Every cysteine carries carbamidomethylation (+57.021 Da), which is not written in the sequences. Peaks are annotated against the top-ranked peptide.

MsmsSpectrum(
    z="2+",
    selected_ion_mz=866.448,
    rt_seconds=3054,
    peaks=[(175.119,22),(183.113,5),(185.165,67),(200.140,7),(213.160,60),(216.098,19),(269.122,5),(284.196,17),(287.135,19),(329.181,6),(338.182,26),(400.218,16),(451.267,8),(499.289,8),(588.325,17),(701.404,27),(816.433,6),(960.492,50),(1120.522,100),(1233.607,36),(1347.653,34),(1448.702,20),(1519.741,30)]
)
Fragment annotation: 175.119 -> y1, 185.165 -> a2, 213.160 -> b2, 216.098 -> int TN, 269.122 -> int ATN-H2O, 284.196 -> b3, 287.135 -> int ATN, 329.181 -> int TNI, 338.182 -> y2, 400.218 -> int ATNI, 451.267 -> y3, 499.289 -> b5, 588.325 -> y4, 701.404 -> y5, 816.433 -> y6, 960.492 -> y8, 1120.522 -> y9, 1233.607 -> y10, 1347.653 -> y11, 1448.702 -> y12, 1519.741 -> y13
Interpretation: IVATNICGSDLHIYR
Posterior probability: 0.99
Modified residues: only the fixed ones | Molecular formula: C75H122N22O23S | Monoisotopic mass: 1730.8774 Da | Backbone bonds with an ion: 12 of 14 | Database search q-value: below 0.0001 | Observed mass: 1730.881 Da | Residues whose order the peaks leave open: I1-V2, G8-S9

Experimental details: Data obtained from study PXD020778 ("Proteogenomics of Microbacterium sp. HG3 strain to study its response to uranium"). The sample comes from Microbacterium sp. The sample: strain: HG3. Proteolysis: trypsin. The mass spectrometer used for acquisition was Q Exactive HF.